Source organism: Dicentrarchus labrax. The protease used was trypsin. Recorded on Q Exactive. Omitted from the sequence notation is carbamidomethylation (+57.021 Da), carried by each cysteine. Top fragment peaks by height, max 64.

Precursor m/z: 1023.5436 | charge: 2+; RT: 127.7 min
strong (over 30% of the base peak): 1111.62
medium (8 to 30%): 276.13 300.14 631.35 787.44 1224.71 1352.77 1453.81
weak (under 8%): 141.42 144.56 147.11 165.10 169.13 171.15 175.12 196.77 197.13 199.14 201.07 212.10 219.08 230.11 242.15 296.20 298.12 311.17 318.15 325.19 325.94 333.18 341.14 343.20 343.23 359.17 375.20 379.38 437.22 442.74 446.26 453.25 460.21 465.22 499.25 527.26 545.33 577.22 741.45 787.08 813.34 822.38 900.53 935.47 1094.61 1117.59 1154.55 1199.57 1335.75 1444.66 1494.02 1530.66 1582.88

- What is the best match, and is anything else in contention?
  * MSVFQTQLPNLGVGALQSR (near certain)

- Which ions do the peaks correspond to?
  175.12 y1
631.35 y6
787.44 y8
900.53 y9
1111.62 y11
1224.71 y12
1352.77 y13
1453.81 y14
219.08 b2
318.15 b3
465.22 b4
822.38 b7
935.47 b8
1335.75 y13-NH3
201.07 b2-H2O
300.14 b3-H2O
437.22 a4
212.10 internal PN
230.11 internal QT
242.15 internal QL
276.13 internal FQ
325.19 internal LPN
343.20 internal TQL
375.20 internal VFQ

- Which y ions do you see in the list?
  y1, y6, y8, y9, y11, y12, y13 and y14.